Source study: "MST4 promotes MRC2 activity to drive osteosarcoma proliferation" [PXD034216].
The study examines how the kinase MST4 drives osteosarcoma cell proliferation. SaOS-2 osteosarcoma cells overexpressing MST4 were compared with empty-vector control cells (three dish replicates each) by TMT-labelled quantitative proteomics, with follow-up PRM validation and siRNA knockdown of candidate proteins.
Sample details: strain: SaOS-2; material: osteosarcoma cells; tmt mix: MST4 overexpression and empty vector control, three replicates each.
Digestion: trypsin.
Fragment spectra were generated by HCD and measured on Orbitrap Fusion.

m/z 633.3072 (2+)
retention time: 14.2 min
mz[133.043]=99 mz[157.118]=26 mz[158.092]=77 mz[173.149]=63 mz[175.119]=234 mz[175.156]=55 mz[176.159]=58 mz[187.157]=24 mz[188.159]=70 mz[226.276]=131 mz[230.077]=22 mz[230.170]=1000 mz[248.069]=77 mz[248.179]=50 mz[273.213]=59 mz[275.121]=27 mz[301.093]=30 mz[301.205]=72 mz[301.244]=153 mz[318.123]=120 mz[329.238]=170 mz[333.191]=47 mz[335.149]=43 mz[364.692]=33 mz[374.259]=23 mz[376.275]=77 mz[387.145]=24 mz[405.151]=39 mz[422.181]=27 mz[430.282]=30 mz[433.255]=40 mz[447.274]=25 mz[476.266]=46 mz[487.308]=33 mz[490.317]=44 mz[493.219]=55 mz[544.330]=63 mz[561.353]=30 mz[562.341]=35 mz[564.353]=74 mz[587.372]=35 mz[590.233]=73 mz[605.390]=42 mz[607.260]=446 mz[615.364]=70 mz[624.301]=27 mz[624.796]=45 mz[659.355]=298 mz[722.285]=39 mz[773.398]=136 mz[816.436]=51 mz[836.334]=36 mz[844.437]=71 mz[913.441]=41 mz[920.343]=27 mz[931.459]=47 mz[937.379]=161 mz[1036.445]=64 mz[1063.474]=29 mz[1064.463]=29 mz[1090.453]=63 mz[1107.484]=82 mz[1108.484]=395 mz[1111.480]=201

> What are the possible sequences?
{"[TMT6plex]-VTNDNASC[Carbamidomethyl]R": "99%"}

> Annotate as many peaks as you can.
175.119 y1; 335.149 y2; 422.181 y3; 493.219 y4; 607.260 y5; 722.285 y6; 836.334 y7; 937.379 y8; 329.238 b1; 430.282 b2; 544.330 b3; 659.355 b4; 773.398 b5; 844.437 b6; 931.459 b7; 158.092 y1-NH3; 318.123 y2-NH3; 405.151 y3-NH3; 590.233 y5-NH3; 920.343 y8-NH3; 301.244 a1; 816.436 a6; 624.301 prec-H2O^2; 624.796 prec-NH3^2; 230.077 ND internal; 248.069 SC[Carbamidomethyl] internal; 133.043 Imm-C(cam); 230.170 intact tag

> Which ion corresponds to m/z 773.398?
Peak at m/z 773.398, assigned b5: the first 5 residues (VTNDN), charge 1+.

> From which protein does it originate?
CCN family member 2 (CCN2, P29279), residues 221 to 229.